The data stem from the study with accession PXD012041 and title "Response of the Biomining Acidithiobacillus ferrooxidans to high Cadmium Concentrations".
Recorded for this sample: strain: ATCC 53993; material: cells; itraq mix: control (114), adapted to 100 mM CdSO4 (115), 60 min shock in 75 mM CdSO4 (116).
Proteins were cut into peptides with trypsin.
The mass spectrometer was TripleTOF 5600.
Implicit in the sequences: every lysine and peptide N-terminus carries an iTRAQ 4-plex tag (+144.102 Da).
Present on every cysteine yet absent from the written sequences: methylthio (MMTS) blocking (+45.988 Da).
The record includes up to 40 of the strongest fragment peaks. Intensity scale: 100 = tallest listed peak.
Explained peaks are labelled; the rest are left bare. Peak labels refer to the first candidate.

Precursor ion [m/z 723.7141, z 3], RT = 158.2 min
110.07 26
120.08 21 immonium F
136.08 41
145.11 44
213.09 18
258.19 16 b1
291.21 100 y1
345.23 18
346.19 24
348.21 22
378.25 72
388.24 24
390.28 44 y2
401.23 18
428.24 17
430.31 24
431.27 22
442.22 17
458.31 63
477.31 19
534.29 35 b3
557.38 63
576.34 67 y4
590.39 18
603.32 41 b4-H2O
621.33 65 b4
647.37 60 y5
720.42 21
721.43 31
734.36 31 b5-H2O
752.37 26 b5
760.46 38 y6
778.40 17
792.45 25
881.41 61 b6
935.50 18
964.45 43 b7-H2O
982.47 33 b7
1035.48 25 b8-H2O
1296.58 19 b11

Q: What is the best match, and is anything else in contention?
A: IFESMETAADGILAGEVK [near certain]

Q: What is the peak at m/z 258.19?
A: The ion at m/z 258.19 is b1, corresponding to the first residue (I), charge 1+.

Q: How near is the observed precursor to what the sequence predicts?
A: That is an error of -3.4 ppm, since the calculated m/z is 723.7166.